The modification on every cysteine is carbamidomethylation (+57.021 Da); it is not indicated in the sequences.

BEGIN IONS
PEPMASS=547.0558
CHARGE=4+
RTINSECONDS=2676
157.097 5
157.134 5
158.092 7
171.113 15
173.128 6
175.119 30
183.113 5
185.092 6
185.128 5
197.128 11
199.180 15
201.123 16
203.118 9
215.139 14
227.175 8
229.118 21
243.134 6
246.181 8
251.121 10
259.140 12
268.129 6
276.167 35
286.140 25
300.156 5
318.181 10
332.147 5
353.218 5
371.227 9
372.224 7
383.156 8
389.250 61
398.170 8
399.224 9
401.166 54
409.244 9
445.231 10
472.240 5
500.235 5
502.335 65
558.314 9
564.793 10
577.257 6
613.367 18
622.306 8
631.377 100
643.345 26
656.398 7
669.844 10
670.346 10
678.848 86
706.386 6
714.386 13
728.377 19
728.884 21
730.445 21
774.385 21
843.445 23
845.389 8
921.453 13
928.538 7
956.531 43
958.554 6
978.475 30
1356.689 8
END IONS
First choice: LDGLLGHHIPSTDVVEILTR (near certain, 99%)
Error: +1.7 ppm
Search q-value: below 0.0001
Precursor neutral mass: 2184.194 Da
Identified fragments: 175.119 [y1], 276.167 [y2], 389.250 [y3], 502.335 [y4], 631.377 [y5], 730.445 [y6], 229.118 [b2], 286.140 [b3], 399.224 [b4], 706.386 [b7], 843.445 [b8], 956.531 [b9], 1356.689 [b13], 678.848 [b13(2+)], 728.377 [b14(2+)], 158.092 [y1-NH3], 259.140 [y2-NH3], 372.224 [y3-NH3], 613.367 [y5-H2O], 268.129 [b3-H2O], 669.844 [b13-H2O(2+)], 201.123 [a2], 371.227 [a4], 928.538 [a9], 157.097 [internal PS-CO], 185.092 [internal PS], 197.128 [internal LT-H2O], 199.180 [internal LL-CO], 215.139 [internal LT], 227.175 [internal LL], 243.134 [internal EI], 332.147 [internal GHH], 401.166 [internal PSTD], 445.231 [internal LGHH], 500.235 [internal PSTDV], 670.346 [b13-H2O(2+) M+1], 728.884 [b14(2+) M+1]
Another precursor seems to contribute: LGFMSFYVK [z=2] - 171.113 [b2], 246.181 [y2], 318.181 [b3], 409.244 [y3], 643.345 [y5], 774.385 [y6], 921.453 [y7], 978.475 [y8]

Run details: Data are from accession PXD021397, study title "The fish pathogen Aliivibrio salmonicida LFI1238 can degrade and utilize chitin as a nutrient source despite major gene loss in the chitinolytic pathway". The sample was prepared from Aliivibrio salmonicida LFI1238. Sample details: strain: LFI1238; medium: minimal medium with 1% beta-chitin as sole carbon source; time: mid-exponential phase. Proteins were digested with trypsin. MS2 spectra: HCD, acquired on Q Exactive.